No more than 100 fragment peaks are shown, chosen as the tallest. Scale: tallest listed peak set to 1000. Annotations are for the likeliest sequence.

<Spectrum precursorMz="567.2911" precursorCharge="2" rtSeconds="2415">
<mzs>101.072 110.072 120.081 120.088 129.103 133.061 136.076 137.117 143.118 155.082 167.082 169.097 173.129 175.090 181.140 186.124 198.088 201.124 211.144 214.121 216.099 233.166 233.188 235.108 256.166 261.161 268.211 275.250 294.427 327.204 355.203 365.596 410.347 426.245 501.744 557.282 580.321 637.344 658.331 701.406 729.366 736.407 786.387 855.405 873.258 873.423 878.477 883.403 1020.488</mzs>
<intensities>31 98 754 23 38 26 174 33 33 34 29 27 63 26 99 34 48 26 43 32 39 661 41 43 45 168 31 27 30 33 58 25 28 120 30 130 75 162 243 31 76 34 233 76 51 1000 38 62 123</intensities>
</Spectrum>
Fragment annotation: 181.140 (y(1)); 355.203 (y(3)); 426.245 (y(4)); 557.282 (y(5)); 658.331 (y(6)); 729.366 (y(7)); 786.387 (y(8)); 873.423 (y(9)); 1020.488 (y(10)); 261.161 (b(2)); 855.405 (y(9)-18); 501.744 (y(10)-18^2); 233.166 (a(2)); 198.088 (internal SGA-18); 216.099 (internal SGA); 235.108 (internal FS); 120.081 (imm. F)
Shortlist:
  LFSGATMASSR[+6.0201]: 99%
Chemical formula: C41[13C]6H78N14O16S
Calculated mass: 1132.5642 Da
Mass error: +3.0 ppm
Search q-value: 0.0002
Organism: Homo sapiens

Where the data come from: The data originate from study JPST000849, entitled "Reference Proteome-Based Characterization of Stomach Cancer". The specimen is from Homo sapiens. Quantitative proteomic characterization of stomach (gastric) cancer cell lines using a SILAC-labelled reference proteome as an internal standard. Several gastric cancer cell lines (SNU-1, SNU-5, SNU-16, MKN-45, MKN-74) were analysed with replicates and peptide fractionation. Sample conditions: strain: SNU-16; material: cells; health: stomach cancer; fraction: fraction 6. Proteolytic enzyme: trypsin. Mass spectrometer Q Exactive, fragmentation HCD.